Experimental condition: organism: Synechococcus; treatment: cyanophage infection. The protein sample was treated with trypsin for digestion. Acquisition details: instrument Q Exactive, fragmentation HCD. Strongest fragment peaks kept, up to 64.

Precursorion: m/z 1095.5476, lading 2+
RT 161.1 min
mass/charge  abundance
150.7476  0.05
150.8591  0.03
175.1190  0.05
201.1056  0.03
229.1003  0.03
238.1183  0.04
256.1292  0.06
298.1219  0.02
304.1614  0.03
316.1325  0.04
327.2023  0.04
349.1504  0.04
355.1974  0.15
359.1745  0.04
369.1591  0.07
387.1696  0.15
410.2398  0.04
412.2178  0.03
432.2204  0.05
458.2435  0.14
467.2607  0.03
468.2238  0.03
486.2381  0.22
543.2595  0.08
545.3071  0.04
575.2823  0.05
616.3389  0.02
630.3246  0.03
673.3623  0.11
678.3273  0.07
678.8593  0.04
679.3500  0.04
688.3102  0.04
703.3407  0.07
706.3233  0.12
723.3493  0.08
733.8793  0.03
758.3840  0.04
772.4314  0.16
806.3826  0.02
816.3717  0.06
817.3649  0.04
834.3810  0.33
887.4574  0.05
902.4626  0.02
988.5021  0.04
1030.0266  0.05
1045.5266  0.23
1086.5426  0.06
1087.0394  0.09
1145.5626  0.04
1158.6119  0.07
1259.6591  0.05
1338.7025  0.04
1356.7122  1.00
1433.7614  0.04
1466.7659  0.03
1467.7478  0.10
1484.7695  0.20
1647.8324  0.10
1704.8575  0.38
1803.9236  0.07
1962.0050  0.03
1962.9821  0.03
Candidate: MPSAVGYQPTLGTDVGALQER
Posterior probability: 99%
Other possibilities: n/a
Chemical formula: C94H152N26O32S | Calculated monoisotopic mass: 2189.0787 Da | Precursor error: +0.9 ppm | Share of listed intensity explained: 90% | Cleavages seen: 20 of 20 | Stretches of unproven order: none
Annotation:
175.1190: y1
304.1614: y2
432.2204: y3
545.3071: y4
616.3389: y5
673.3623: y6
772.4314: y7
887.4574: y8
988.5021: y9
1045.5266: y10
1158.6119: y11
1259.6591: y12
1356.7122: y13
678.8593: y13(2+)
1484.7695: y14
1647.8324: y15
1704.8575: y16
1803.9236: y17
902.4626: y17(2+)
1962.0050: y19
1030.0266: y20(2+)
229.1003: b2
316.1325: b3
387.1696: b4
486.2381: b5
543.2595: b6
706.3233: b7
834.3810: b8
1145.5626: b11
1338.7025: y13-H2O
1466.7659: y14-H2O
1467.7478: y14-NH3
733.8793: y14-H2O(2+)
298.1219: b3-H2O
369.1591: b4-H2O
468.2238: b5-H2O
688.3102: b7-H2O
816.3717: b8-H2O
201.1056: a2
359.1745: a4
458.2435: a5
678.3273: a7
806.3826: a8
1086.5426: precursor-H2O(2+)
1087.0394: precursor-NH3(2+)
238.1183: internal-PSA-H2O
256.1292: internal-PSA
349.1504: internal-GYQ
355.1974: internal-PSAV
412.2178: internal-PSAVG
575.2823: internal-PSAVGY